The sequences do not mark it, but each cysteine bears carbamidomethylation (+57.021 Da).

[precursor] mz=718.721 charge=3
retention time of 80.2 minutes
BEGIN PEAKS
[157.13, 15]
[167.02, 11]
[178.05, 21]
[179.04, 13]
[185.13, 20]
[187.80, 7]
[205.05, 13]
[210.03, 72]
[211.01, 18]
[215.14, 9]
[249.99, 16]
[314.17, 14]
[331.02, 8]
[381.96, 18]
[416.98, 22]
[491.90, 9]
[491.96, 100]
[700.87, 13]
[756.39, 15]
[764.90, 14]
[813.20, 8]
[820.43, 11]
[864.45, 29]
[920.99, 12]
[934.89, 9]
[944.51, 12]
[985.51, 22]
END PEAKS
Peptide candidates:
* ALEIAQQGAEAKGLEKDNLR, 90%
PTMs: none | Elemental formula: C91H156N28O32 | Theoretical neutral mass: 2153.1440 Da | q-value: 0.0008 | Stretches of unproven order: A1-L2, A5-Q6, G8-K12, G13-R20
Explained peaks: 944.51 is y8; 700.87 is y13²⁺; 764.90 is y14²⁺; 864.45 is y16²⁺; 920.99 is y17²⁺; 985.51 is y18²⁺; 185.13 is b2; 314.17 is b3; 756.39 is y6-H2O; 820.43 is y15-NH3²⁺; 157.13 is a2

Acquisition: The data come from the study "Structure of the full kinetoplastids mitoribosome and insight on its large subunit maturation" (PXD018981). Species in the dataset: Leishmania tarentolae and Trypanosoma cruzi cruzi. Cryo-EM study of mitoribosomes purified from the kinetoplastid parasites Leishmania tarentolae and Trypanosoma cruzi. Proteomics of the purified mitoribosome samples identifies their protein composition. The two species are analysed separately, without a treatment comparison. Protein digestion was performed with trypsin. Analysis was carried out on Q Exactive.